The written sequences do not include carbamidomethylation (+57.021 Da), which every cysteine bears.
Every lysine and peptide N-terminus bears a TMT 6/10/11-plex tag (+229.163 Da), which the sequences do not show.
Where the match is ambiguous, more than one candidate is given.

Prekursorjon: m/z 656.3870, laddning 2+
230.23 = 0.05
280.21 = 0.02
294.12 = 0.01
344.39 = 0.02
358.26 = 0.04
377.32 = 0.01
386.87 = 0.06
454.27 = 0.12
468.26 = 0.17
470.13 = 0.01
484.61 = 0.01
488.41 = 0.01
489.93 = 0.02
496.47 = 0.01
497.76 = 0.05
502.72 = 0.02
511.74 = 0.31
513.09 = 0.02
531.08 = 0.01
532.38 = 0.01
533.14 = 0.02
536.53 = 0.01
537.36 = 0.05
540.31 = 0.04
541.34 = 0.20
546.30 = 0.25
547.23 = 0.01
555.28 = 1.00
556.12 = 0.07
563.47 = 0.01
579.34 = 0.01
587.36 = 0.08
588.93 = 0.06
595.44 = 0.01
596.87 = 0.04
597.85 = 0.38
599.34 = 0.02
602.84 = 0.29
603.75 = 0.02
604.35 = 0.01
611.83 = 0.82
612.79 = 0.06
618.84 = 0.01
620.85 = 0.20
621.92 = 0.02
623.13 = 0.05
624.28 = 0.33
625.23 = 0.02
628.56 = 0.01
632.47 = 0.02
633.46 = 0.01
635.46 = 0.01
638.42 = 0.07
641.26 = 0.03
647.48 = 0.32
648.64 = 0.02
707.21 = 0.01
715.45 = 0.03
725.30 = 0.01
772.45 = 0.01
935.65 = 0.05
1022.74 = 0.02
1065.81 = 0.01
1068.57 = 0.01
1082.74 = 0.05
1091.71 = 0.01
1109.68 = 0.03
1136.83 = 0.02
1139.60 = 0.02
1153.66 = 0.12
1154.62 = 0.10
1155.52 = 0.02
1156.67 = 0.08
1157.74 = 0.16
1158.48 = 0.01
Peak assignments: 540.31 (y5), 587.36 (b1 +K), 715.45 (b2 +Q), 935.65 (b4 +GY), 468.26 (b4 2+), 1022.74 (b5 +S), 511.74 (b5 2+), 1109.68 (b6 +S), 555.28 (b6 2+), 611.83 (b7 2+ +L), 546.30 (b6-H2O 2+), 602.84 (b7-H2O 2+), 647.48 (precursor-H2O 2+)
Top candidate: KQGYSSLA (confident, 99%)
Modified residues: only the fixed ones; Formula: C53[13C]8H100N12[15N]2O17; Calculated monoisotopic mass: 1310.7600 Da; Precursor mass error: -0.4 ppm; Protein: Autophagy-related protein 27 (PAPYR_4120, A0ABQ8UKJ7); Protein positions: 243-250; Organism: Paratrimastix pyriformis

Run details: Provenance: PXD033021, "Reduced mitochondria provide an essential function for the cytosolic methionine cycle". Species of origin: Paratrimastix pyriformis. The sample: material: cells; tmt channels: differential centrifugation subcellular fractions (LOPIT). The digest was prepared with trypsin. Peptides were fragmented with CID and the spectra were recorded on Orbitrap Fusion. Fragments were measured at unit resolution, so match them within 0.5 m/z.